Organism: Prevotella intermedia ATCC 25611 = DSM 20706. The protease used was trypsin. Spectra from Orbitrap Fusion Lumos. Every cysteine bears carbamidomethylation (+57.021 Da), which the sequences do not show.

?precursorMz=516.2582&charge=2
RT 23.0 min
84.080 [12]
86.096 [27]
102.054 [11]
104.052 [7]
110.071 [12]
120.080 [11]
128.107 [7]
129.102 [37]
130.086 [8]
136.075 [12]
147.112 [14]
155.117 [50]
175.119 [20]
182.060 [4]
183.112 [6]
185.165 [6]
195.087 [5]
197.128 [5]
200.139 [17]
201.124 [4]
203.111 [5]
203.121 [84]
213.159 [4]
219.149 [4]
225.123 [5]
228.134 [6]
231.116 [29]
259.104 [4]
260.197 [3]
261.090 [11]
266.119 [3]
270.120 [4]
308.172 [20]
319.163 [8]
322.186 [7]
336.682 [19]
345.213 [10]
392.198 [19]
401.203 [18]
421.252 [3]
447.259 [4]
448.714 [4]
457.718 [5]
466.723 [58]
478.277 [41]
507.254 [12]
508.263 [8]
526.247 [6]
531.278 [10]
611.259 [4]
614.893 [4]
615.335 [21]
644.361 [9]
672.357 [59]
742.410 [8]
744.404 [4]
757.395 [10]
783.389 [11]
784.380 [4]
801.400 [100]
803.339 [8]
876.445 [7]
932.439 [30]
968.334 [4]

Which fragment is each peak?
175.119 y(1) +R
322.186 y(2) +F
421.252 y(3) +V
478.277 y(4) +G
615.335 y(5) +H
308.172 y(5)²⁺
672.357 y(6) +G
336.682 y(6)²⁺
801.400 y(7) +E
401.203 y(7)²⁺
932.439 y(8) +M
466.723 y(8)²⁺
231.116 b(2) +VM
611.259 b(6)
783.389 y(7)-H2O
784.380 y(7)-NH3
392.198 y(7)-H2O²⁺
457.718 y(8)-H2O²⁺
203.121 a(2)
507.254 precursor-H2O²⁺
195.087 internal-GH
261.090 internal-ME
102.054 immonium E
104.052 immonium M
110.071 immonium H
120.080 immonium F

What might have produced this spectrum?
VMEGHGVFR, 99%
Further peaks fit a co-eluting peptide: GSNMLGEPTK, 2+, precursor 517.25. Ions: y(1) 147.112, b(3) 259.104, y(3) 345.213, y(5) 531.278, y(6) 644.361